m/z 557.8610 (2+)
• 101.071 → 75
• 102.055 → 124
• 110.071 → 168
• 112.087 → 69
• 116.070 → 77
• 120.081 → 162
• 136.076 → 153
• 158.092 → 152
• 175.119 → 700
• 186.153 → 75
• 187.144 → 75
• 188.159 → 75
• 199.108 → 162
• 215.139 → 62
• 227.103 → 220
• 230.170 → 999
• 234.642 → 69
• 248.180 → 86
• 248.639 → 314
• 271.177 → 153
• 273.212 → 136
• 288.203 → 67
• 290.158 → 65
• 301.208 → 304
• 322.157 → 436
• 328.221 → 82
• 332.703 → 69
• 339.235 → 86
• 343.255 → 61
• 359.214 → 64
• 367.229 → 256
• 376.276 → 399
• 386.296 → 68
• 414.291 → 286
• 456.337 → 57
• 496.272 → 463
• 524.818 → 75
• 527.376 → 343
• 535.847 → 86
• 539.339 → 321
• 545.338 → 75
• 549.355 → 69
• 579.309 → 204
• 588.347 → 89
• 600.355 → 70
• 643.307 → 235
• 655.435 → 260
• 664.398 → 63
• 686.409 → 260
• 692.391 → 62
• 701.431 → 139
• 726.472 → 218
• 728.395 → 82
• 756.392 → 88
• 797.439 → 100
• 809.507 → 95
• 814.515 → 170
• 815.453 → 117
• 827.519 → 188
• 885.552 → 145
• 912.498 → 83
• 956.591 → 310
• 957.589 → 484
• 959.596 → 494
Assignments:
175.119  y1 +R
288.203  y2 +L
588.347  y5 +QAT
701.431  y6 +L
814.515  y7 +I
301.208  b1 +(tmt)-A
414.291  b2 +I
527.376  b3 +L
655.435  b4 +Q
726.472  b5 +A
827.519  b6 +T
158.092  y1-NH3
271.177  y2-NH3
809.507  b6-H2O
273.212  a1
386.296  a2
101.071  Imm-Q
112.087  Imm-R-NH3
230.170  cleaved tag
Best hit: (tmt)-AILQATLR
Chance of being right: 99%
Modified residues: a TMT 6/10/11-plex tag on the N-terminus; Monoisotopic mass: 1113.7073 Da; Mass error: +0.1 ppm; Explained intensity: 38%; Cleavages seen: 7 of 7; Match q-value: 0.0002; Protein match: Aminoacyl tRNA synthetase complex-interacting multifunctional protein 1 (Aimp1, Q4G079); Observed mass: 1113.707 Da; Order not shown by the fragments: none

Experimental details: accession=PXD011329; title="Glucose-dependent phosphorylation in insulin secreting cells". The sample was taken from Rattus norvegicus. Sample details: strain: INS-1E; material: cell lysate; medium: Krebs-Ringer bicarbonate HEPES buffer; multiplexed conditions: high glucose 16.7 mM and low glucose 2.5 mM at 5, 30 and 60 min. The protein sample was treated with trypsin for digestion. The mass spectrometer was LTQ Orbitrap Elite.